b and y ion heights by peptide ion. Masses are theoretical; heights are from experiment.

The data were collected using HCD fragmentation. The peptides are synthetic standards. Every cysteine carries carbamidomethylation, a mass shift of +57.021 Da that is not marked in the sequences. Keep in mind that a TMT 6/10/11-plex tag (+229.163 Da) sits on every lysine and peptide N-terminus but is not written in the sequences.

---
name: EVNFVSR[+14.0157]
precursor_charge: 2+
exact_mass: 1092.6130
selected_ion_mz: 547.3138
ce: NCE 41
mz: [189.135, 276.167, 359.213, 375.235, 458.281, 522.303, 572.324, 636.346, 719.393, 735.415, 818.461, 905.493]
y: [95, 10, 55, 6, 31, 8, 100, 12, 57, 19, 12, 5]
ann: ["y1+", "y2+", "b1+", "y3+", "b2+", "y4+", "b3+", "y5+", "b4+", "y6+", "b5+", "b6+"]

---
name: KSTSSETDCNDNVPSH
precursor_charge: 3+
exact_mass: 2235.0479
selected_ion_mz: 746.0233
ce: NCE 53
mz: [156.077, 243.109, 294.218, 337.734, 340.162, 388.258, 431.774, 475.290, 539.811, 587.428, 590.335, 647.848, 674.460, 775.508, 862.540, 949.572, 1078.615, 1294.689]
y: [100, 36, 3, 4, 12, 7, 10, 11, 15, 8, 4, 15, 2, 2, 2, 2, 2, 1]
ann: ["y1+", "y2+", "b1++", "b2++", "y3+", "b3++", "b4++", "b5++", "b6++", "b1+", "b7++", "b8++", "b2+", "b3+", "b4+", "b5+", "b6+", "b8+"]

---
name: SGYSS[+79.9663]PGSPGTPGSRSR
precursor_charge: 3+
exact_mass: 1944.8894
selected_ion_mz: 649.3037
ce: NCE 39
mz: [175.119, 209.630, 253.146, 262.151, 317.202, 330.183, 374.224, 380.707, 409.217, 457.744, 501.260, 505.284, 529.771, 537.287, 562.306, 578.297, 624.319, 659.358, 760.406, 817.427, 914.480, 1001.512, 1058.534]
y: [12, 1, 1, 7, 8, 49, 13, 8, 5, 80, 16, 2, 4, 52, 4, 100, 13, 35, 4, 7, 12, 1, 1]
ann: ["y1+", "y3++", "y4++", "y2+", "b1+", "y6++", "b2+", "y7++", "y8++", "y9++", "y10++", "y4+", "y11++", "b3+", "y5+", "y12++", "b4+", "y6+", "y7+", "y8+", "y9+", "y10+", "y11+"]

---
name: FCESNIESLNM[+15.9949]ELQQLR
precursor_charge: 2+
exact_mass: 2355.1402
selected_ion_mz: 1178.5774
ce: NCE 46
mz: [175.119, 288.203, 377.239, 416.262, 537.269, 544.320, 657.404, 666.312, 753.344, 786.447, 867.387, 980.471, 1109.513, 1196.546, 1309.630]
y: [66, 13, 71, 7, 49, 7, 17, 52, 36, 10, 100, 19, 17, 7, 1]
ann: ["y1+", "y2+", "b1+", "y3+", "b2+", "y4+", "y5+", "b3+", "b4+", "y6+", "b5+", "b6+", "b7+", "b8+", "b9+"]

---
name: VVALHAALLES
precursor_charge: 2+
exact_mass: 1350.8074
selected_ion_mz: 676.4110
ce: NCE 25
mz: [235.092, 348.177, 375.247, 410.766, 446.284, 461.261, 502.826, 532.298, 559.368, 603.335, 612.428, 623.890, 749.487, 820.524, 891.561, 1004.645]
y: [1, 2, 6, 16, 66, 1, 100, 1, 42, 1, 3, 69, 5, 3, 3, 1]
ann: ["y2+", "y3+", "b5++", "b6++", "b7++", "y4+", "b8++", "y5+", "b9++", "y6+", "b4+", "b10++", "b5+", "b6+", "b7+", "b8+"]

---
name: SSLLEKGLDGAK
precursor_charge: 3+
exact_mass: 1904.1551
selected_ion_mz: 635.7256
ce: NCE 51
mz: [317.202, 376.276, 404.234, 447.313, 504.334, 517.318, 558.855, 573.866, 587.366, 619.361, 630.402, 643.908, 701.421, 732.445, 759.445, 789.467]
y: [54, 41, 100, 11, 70, 69, 2, 2, 2, 13, 36, 1, 3, 6, 21, 11]
ann: ["b1+", "y1+", "b2+", "y2+", "y3+", "b3+", "b6++", "y7++", "b7++", "y4+", "b4+", "b8++", "b9++", "y5+", "b5+", "y6+"]